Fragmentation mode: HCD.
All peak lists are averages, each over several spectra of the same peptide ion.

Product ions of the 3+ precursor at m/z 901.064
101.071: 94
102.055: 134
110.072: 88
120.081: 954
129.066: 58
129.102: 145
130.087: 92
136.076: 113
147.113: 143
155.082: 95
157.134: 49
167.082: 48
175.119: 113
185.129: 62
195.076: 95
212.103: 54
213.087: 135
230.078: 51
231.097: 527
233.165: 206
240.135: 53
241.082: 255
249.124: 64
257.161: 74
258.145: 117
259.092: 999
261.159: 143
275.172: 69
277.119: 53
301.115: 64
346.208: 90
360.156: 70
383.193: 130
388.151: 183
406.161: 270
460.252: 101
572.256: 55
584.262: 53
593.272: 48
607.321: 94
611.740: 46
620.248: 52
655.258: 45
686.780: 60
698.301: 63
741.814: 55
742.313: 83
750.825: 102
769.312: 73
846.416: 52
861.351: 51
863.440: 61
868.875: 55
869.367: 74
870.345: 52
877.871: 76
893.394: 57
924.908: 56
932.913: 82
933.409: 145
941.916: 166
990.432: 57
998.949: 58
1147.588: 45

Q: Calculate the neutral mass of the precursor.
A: That works out to 2700.170 Da: (m/z − 1.00728) × 3.

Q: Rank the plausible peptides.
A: EEFLADNPGIDAEDANVQQFNAQK + a potassium ion in place of a proton (+37.956 Da) (site open)
Confidence in the match: 0.99
Other possibilities: n/a

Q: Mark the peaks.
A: imm Q = 101.071; a(1) = 102.055; imm F = 120.081; y(1)-H2O = 129.102; y(1)-NH3 = 130.087; y(1) = 147.113; PG internal = 155.082; LA-CO internal = 157.134; LA internal = 185.129; NP internal = 212.103; DN internal = 230.078; a(2) = 231.097; FL-CO internal = 233.165; b(2)-H2O = 241.082; EF-CO internal = 249.124; y(2)-H2O = 257.161; y(2)-NH3 = 258.145; b(2) = 259.092; FL internal = 261.159; y(2) = 275.172; EF internal = 277.119; ADN internal = 301.115; y(3) = 346.208; PGID internal = 383.193; b(3)-H2O = 388.151; b(3) = 406.161; y(4) = 460.252; y(5) = 607.321; y(13)-NH3^2 = 742.313; y(13)^2 = 750.825; y(7)-NH3 = 846.416; y(7) = 863.440; y(16)^2 = 893.394; y(17)-H2O^2 = 932.913; y(17)-NH3^2 = 933.409; y(17)^2 = 941.916; y(18)-NH3^2 = 990.432; y(18)^2 = 998.949; y(10) = 1147.588

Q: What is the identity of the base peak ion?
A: It is b(2) at m/z 259.092: the first 2 residues (EE), charge 1+.

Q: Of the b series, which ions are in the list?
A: b2 and b3.